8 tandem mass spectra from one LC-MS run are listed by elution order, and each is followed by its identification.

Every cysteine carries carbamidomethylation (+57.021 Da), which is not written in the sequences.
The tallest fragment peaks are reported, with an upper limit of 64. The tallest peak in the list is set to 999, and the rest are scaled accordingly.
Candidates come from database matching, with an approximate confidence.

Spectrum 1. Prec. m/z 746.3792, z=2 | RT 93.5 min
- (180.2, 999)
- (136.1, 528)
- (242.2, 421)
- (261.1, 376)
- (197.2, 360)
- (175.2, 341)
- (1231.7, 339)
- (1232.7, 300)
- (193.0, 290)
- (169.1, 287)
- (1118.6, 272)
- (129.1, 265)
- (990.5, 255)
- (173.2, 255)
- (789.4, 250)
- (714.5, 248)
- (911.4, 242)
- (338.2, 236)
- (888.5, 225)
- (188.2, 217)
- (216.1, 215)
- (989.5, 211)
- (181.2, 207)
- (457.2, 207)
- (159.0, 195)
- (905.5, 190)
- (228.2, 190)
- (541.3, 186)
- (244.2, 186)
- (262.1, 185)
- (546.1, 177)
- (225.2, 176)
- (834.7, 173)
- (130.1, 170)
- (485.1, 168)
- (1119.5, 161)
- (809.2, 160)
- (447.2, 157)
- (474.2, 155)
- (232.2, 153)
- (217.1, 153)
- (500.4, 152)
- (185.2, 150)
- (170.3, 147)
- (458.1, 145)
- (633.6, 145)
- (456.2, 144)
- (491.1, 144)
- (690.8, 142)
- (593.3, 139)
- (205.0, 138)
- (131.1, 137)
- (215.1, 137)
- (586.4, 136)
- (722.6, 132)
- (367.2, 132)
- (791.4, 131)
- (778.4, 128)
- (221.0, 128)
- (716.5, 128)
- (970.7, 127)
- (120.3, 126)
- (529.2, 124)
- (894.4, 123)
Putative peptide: LM[Oxidation]LETVWEGLER, probability 99%
Chemical formula: C66H106N16O21S
Residues whose order the peaks leave open: L1-M2, W7-E8, G9-E11
Fragment assignments: 159.0 -> immonium W; 175.2 -> y1+; 261.1 -> b2+; 474.2 -> y4+; 586.4 -> b5-H2O+ or y5-NH3+; 789.4 -> y6+; 888.5 -> y7+; 989.5 -> y8+; 990.5 -> a8+; 1118.6 -> y9+; 1119.5 -> y9+ isotope; 1231.7 -> y10+; 1232.7 -> y10+ isotope

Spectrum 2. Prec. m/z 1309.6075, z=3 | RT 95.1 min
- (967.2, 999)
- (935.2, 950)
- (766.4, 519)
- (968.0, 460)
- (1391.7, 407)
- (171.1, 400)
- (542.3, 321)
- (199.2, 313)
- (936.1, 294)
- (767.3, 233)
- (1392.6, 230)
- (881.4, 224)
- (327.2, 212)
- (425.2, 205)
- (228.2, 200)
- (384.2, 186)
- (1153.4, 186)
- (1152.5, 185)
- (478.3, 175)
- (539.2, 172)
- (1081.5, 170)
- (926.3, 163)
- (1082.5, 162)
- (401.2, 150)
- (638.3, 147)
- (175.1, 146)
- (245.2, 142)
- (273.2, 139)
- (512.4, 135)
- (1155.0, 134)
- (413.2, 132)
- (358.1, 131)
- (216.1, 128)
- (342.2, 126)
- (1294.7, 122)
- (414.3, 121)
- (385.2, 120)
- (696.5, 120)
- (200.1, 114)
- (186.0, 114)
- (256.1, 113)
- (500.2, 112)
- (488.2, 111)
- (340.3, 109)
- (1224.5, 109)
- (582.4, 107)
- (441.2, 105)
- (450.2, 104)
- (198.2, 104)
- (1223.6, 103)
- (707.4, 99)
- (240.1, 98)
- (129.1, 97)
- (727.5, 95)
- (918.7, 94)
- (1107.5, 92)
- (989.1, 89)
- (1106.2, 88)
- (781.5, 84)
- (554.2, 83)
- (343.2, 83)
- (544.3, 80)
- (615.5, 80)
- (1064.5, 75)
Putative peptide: VVQSGQGADEVFAGYHWYPPM[Oxidation]AEPAAASLDGAVNSYR, probability 90%
Chemical formula: C175H252N46O56S
Residues whose order the peaks leave open: S4-Y18, P20-E23, S28-L29, G31-A32, S35-Y36
Fragment assignments: 171.1 -> a2+; 175.1 -> y1+; 199.2 -> b2+; 327.2 -> b3+; 425.2 -> y3+; 441.2 -> y8++; 539.2 -> y4+; 638.3 -> y5+; 696.5 -> y14++; 766.4 -> y7+; 767.3 -> y7+ isotope; 881.4 -> y8+; 918.7 -> y18++; 967.2 -> y19++; 989.1 -> b18-H2O++; 1064.5 -> y10-NH3+; 1081.5 -> y10+; 1152.5 -> y11+; 1223.6 -> y12+; 1294.7 -> y13+; 1391.7 -> y14+; 1392.6 -> y14+ isotope

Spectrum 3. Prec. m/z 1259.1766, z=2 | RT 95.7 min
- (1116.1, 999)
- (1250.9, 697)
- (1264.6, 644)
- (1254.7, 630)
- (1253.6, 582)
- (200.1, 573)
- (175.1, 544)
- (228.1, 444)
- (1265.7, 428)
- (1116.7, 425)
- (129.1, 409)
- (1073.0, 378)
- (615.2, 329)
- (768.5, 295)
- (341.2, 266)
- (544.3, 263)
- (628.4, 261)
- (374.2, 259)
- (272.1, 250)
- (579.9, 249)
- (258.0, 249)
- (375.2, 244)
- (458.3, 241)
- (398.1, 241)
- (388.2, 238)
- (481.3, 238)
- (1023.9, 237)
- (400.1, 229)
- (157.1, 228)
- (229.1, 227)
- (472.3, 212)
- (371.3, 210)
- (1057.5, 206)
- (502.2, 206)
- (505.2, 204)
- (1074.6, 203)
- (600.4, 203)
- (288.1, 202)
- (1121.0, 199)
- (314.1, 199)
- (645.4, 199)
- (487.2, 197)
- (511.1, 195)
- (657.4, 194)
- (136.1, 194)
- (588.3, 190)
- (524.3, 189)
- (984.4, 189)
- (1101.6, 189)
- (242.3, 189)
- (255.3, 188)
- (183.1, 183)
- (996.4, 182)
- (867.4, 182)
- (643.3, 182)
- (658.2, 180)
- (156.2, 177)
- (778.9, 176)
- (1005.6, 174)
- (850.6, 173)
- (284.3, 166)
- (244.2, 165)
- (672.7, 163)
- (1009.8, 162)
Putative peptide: ASESPRPVLVIDYGAQYAQLIAR, probability 90%
Chemical formula: C113H181N31O34
Residues whose order the peaks leave open: A1-E3, P5-R6, P7-D12, Y13-A18, Q19-A22
Fragment assignments: 136.1 -> immonium Y; 157.1 -> y1-H2O+; 175.1 -> y1+; 228.1 -> y2-H2O+; 288.1 -> b3+; 341.2 -> y3-H2O+; 375.2 -> b4+; 472.3 -> y4+ or b5+; 600.4 -> y5+; 628.4 -> b6+; 1116.1 -> y20++; 1253.6 -> y11+; 1264.6 -> b12+; 1265.7 -> b12+ isotope

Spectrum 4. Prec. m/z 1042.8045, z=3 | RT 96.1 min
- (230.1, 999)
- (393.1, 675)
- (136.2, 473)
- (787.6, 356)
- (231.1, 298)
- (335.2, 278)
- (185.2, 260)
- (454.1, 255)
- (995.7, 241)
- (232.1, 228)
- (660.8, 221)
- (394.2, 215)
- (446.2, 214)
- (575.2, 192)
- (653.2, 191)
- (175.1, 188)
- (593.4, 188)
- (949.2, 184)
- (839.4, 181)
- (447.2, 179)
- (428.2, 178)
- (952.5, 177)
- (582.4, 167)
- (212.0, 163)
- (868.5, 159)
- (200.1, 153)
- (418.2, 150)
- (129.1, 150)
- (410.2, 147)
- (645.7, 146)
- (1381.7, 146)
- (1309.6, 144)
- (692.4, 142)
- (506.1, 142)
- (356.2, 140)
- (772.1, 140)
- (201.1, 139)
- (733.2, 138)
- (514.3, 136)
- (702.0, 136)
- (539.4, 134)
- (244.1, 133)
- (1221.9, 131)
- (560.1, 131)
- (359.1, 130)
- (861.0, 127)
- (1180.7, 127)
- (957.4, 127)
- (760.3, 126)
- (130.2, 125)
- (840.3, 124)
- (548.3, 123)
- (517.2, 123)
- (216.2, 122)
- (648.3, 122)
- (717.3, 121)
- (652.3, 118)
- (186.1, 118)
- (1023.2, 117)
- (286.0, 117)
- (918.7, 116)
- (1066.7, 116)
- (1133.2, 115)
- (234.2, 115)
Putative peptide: DNYIAAGGNNGVFNFPNNGTHNWAYWGR, probability 90%
Chemical formula: C141H188N42O41
Residues whose order the peaks leave open: D1-N2, G7-H21, N22-W23, A24-Y25, W26-G27
Fragment assignments: 136.2 -> immonium Y; 175.1 -> y1+; 212.0 -> b2-H2O+; 230.1 -> b2+; 393.1 -> b3+; 394.2 -> b3+ isotope; 418.2 -> y3+; 506.1 -> b4+; 648.3 -> b6+; 652.3 -> y5+; 952.5 -> y7+

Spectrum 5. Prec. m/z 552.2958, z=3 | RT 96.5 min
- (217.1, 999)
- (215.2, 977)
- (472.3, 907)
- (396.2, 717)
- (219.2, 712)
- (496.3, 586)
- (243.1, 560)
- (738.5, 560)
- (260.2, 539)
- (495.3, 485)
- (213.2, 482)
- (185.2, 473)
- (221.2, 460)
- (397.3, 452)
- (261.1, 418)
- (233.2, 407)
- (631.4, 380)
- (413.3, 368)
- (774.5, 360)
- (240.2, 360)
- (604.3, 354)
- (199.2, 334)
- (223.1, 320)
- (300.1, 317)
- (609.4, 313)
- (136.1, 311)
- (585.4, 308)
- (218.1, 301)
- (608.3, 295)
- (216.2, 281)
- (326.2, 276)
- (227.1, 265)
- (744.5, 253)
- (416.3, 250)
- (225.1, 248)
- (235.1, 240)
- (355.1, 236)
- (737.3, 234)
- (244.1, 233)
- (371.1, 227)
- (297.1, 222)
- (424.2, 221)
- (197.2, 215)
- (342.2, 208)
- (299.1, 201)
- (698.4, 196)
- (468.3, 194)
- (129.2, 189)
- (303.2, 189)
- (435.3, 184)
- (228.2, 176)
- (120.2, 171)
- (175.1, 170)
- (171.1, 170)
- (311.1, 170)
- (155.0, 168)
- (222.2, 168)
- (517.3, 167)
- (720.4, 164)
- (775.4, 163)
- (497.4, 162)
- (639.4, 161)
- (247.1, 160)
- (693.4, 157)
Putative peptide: FVPYYESAILPDLK, probability 90%
Chemical formula: C81H119N15O22
Residues whose order the peaks leave open: F1-V2, P3-A8, P11-D12, L13-K14
Fragment assignments: 129.2 -> y1-H2O+; 136.1 -> immonium Y; 219.2 -> a2+; 247.1 -> b2+; 260.2 -> y2+; 326.2 -> b3-H2O+; 472.3 -> y4+; 585.4 -> y5+; 698.4 -> y6+

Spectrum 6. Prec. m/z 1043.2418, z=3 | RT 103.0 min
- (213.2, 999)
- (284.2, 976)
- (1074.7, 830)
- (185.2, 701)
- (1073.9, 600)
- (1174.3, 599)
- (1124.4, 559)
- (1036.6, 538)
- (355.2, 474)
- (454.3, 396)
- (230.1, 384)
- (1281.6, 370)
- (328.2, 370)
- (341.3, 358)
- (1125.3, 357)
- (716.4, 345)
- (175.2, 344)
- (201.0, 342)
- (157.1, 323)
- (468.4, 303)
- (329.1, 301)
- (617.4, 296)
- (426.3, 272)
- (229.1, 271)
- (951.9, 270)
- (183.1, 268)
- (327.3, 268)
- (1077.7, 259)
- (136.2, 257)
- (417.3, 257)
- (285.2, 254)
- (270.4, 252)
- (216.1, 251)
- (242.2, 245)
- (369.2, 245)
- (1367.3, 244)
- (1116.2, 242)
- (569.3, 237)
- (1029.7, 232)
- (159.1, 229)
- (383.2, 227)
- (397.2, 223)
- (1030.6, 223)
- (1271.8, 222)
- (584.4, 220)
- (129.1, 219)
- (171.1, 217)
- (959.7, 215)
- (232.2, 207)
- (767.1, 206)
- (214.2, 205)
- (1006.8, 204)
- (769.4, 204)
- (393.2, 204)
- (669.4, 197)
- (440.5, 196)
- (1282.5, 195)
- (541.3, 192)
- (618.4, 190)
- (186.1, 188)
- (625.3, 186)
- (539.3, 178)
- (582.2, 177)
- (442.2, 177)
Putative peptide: IVAIGLSQVTPEQLAEAHQIAEIVTVQNR, probability 90%
Chemical formula: C137H231N39O44
Residues whose order the peaks leave open: I1-V2, S7-V9, P11-I20, A21-I23, T25-V26, Q27-N28
Fragment assignments: 157.1 -> y1-H2O+; 175.2 -> y1+; 185.2 -> a2+; 213.2 -> b2+; 284.2 -> b3+; 397.2 -> b4+; 417.3 -> y3+; 426.3 -> a5+; 454.3 -> b5+; 617.4 -> y5+; 716.4 -> y6+; 1029.7 -> y9+; 1073.9 -> y19++; 1124.4 -> y20++; 1281.6 -> y23++

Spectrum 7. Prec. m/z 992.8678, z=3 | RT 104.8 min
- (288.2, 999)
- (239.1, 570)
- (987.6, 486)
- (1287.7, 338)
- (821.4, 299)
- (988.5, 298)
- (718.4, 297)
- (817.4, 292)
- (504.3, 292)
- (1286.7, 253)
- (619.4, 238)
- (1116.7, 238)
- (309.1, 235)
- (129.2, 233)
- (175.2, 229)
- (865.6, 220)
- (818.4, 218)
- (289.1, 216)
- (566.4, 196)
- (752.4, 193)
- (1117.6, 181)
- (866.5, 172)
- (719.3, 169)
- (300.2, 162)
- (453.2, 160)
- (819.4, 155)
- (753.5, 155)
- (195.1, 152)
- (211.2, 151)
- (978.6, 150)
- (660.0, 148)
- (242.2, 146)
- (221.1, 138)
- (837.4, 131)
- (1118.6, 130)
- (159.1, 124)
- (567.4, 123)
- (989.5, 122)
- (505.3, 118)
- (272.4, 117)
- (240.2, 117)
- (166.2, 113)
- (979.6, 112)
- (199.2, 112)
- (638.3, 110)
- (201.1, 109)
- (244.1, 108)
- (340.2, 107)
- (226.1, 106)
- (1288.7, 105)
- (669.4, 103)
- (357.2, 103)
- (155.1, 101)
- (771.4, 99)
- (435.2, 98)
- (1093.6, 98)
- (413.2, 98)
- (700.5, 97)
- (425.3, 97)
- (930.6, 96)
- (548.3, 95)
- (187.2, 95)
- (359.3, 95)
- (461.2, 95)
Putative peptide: HTTLLADLLDKDPGSLGLEGLVVDTDLR, probability 99%
Chemical formula: C130H218N34O45
Residues whose order the peaks leave open: H1-T2, A6-D7, K11-D12, P13-L16, G17-L18
Fragment assignments: 175.2 -> y1+; 211.2 -> a2+; 221.1 -> b2-H2O+; 239.1 -> b2+; 288.2 -> y2+; 340.2 -> b3+; 425.3 -> a4+; 453.2 -> b4+; 504.3 -> y4+; 505.3 -> y4+ isotope; 566.4 -> b5+; 619.4 -> y5+; 700.5 -> y13++ or y6-H2O+; 718.4 -> y6+; 719.3 -> y6+ isotope; 752.4 -> b7+; 817.4 -> y7+; 821.4 -> y16++; 865.6 -> b8+; 930.6 -> y8+; 978.6 -> b9+; 979.6 -> b9+ isotope; 987.6 -> y9+; 988.5 -> y9+ isotope; 1093.6 -> b10+; 1116.7 -> y10+; 1117.6 -> y10+ isotope; 1286.7 -> y12+; 1287.7 -> b25++

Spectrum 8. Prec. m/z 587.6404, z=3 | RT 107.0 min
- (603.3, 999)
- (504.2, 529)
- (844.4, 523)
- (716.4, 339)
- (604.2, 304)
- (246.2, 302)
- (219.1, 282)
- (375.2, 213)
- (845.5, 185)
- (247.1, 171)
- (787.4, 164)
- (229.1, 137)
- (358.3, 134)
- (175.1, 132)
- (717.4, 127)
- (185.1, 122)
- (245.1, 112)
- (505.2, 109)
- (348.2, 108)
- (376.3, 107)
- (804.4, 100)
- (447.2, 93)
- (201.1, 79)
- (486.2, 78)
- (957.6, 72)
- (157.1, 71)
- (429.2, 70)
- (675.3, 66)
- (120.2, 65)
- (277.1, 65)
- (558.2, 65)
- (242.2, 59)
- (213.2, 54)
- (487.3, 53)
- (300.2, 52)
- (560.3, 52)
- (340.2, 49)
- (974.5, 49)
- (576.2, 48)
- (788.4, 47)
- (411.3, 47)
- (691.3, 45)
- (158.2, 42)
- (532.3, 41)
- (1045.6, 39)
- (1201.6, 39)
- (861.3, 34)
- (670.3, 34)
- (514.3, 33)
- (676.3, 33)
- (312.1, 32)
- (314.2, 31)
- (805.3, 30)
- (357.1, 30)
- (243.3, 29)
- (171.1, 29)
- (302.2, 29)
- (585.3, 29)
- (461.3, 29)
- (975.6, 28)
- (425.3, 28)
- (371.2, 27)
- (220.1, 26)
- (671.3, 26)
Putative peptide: VFEALDELGAIVEEAR, probability 99%
Chemical formula: C78H125N19O27
Residues whose order the peaks leave open: V1-A4
Fragment assignments: 157.1 -> y1-H2O+; 175.1 -> y1+; 219.1 -> a2+; 229.1 -> b2-H2O+ or y2-NH3+; 246.2 -> y2+; 302.2 -> y5++; 348.2 -> a3+; 357.1 -> y3-H2O+; 358.3 -> b3-H2O+ or y3-NH3+; 375.2 -> y3+; 429.2 -> b4-H2O+; 447.2 -> b4+; 486.2 -> y4-H2O+; 504.2 -> y4+; 505.2 -> y4+ isotope; 514.3 -> b10-H2O++; 532.3 -> a5+; 560.3 -> b5+; 585.3 -> y5-H2O+; 603.3 -> y5+; 604.2 -> y5+ isotope; 675.3 -> b6+; 676.3 -> b6+ isotope; 716.4 -> y6+; 717.4 -> y6+ isotope; 787.4 -> y7+; 788.4 -> y7+ isotope; 804.4 -> b7+; 805.3 -> b7+ isotope; 844.4 -> y8+; 845.5 -> y8+ isotope; 957.6 -> y9+; 974.5 -> b9+; 975.6 -> b9+ isotope; 1045.6 -> b10+; 1201.6 -> y11+

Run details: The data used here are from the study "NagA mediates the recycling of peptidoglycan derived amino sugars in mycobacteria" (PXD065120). The analysed material came from Mycolicibacterium smegmatis. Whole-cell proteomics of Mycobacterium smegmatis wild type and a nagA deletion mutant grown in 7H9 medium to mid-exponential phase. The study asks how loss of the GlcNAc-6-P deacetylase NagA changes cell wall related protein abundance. Cells grown in 7H9 to OD600 0.8, lysed by lysozyme, bead-beating and sonication; proteins run briefly on SDS-PAGE, in-gel trypsin digestion; nanoLC on Orbitrap Fusion, HCD, label-free. Recorded for this sample: material: whole cells; medium: Middlebrook 7H9; time: mid-exponential phase (OD600 0.8); genotype: nagA deletion mutant. The proteins underwent trypsin digestion. The data come from Orbitrap Fusion. Low-resolution MS/MS; allow 0.5 m/z on fragment masses.